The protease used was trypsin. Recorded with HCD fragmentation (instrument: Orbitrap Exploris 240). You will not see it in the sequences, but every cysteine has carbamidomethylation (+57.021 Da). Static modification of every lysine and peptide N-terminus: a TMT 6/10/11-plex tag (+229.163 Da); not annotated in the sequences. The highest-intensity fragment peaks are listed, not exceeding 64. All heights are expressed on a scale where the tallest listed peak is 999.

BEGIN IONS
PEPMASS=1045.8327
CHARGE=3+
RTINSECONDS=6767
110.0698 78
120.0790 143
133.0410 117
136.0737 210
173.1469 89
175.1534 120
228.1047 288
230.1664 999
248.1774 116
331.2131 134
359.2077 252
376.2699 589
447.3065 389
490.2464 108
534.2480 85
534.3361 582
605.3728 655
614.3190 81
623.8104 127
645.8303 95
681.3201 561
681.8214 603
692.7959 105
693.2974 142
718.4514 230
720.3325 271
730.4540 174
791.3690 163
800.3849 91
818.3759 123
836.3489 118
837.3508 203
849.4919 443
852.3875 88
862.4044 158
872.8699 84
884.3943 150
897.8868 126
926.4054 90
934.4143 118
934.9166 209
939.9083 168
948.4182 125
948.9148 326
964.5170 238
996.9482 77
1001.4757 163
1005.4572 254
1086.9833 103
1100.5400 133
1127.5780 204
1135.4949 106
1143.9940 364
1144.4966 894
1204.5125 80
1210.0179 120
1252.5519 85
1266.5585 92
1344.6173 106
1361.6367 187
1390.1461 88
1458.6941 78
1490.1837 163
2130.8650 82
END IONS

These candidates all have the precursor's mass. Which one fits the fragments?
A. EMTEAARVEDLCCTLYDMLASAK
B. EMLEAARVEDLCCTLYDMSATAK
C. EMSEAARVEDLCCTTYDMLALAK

A fits best. Looking at matched b and y ions, we get 17 for A, 4 for B and 4 for C.

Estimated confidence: 99%
Fragment matches: 133.04 (imm. C(cam)), 136.07 (imm. Y), 230.17 (intact tag), 331.21 (a1), 359.21 (b1), 376.27 (y1), 447.31 (y2), 490.25 (b2), 534.34 (y3), 605.37 (y4), 623.81 (b9(2+)), 681.32 (b10(2+)), 681.82 (b10(2+) M+1), 718.45 (y5), 720.33 (b4), 791.37 (b5), 849.49 (y6), 862.40 (b6), 897.89 (b13(2+)), 939.91 (b14-NH3(2+)), 948.42 (b14(2+)), 964.52 (y7), 1001.48 (b7-NH3), 1100.54 (b8-NH3), 1127.58 (y8), 1135.49 (b17-NH3(2+)), 1143.99 (b17(2+)), 1144.50 (b17(2+) M+1), 1344.62 (b10-NH3), 1361.64 (b10)